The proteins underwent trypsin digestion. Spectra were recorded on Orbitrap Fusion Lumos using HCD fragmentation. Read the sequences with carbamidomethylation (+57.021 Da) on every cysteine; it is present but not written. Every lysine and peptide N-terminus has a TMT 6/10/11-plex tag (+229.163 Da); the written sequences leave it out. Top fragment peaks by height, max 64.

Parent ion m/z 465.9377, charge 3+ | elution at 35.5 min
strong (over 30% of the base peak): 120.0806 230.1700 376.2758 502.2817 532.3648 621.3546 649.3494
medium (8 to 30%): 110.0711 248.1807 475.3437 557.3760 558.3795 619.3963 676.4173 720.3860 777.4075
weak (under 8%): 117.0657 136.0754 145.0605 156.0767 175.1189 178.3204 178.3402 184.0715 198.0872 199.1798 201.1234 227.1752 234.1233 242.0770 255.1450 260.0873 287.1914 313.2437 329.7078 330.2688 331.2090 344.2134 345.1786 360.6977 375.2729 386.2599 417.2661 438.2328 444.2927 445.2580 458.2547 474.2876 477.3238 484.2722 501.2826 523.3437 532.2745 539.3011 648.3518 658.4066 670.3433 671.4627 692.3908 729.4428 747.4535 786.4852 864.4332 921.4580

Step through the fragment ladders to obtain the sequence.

The precursor at m/z 465.9377, charge 3+, has a neutral mass of 1394.791 Da.

Beginning at water plus a proton (19.018), read the y ions from the C-terminus:
y1 376.2758: +357.2580 = K(+229.16)
y2 475.3437: +99.0679 = V
y3 532.3648: +57.0211 = G
y4 619.3963: +87.0315 = S
y5 676.4173: +57.0210 = G
y6 747.4535: +71.0362 = A
From the last y ion to the whole peptide (MH+): 648.35 = a stretch that the mass alone does not identify

b ladder from the N-terminus, baseline proton = 1.007:
b1 287.1914: +286.1841 = G with the terminal +229.16
b2 344.2134: +57.0220 = G
b3 445.2580: +101.0446 = T
b4 502.2817: +57.0237 = G
b5 649.3494: +147.0677 = F
b6 720.3860: +71.0366 = A
b7 777.4075: +57.0215 = G
b8 864.4332: +87.0257 = S
b9 921.4580: +57.0248 = G
Mass difference, last b ion to MH+ minus H2O: 456.33 = a gap, perhaps K(+229.16) + V

The peptide that matches is GGTGFAGSGVK, with a calculated mass of 1394.792 Da.

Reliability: 0.99
Ions assigned: 376.28 [y1] | 475.34 [y2] | 532.36 [y3] | 619.40 [y4] | 676.42 [y5] | 747.45 [y6] | 287.19 [b1] | 344.21 [b2] | 445.26 [b3] | 502.28 [b4] | 649.35 [b5] | 720.39 [b6] | 777.41 [b7] | 864.43 [b8] | 921.46 [b9] | 658.41 [y5-H2O] | 329.71 [y5-H2O²⁺] | 729.44 [y6-H2O] | 484.27 [b4-H2O] | 417.27 [a3] | 474.29 [a4] | 621.35 [a5] | 692.39 [a6] | 117.07 [int(GS-CO)] | 145.06 [int(GS)] | 120.08 [Imm-F] | 230.17 [whole tag]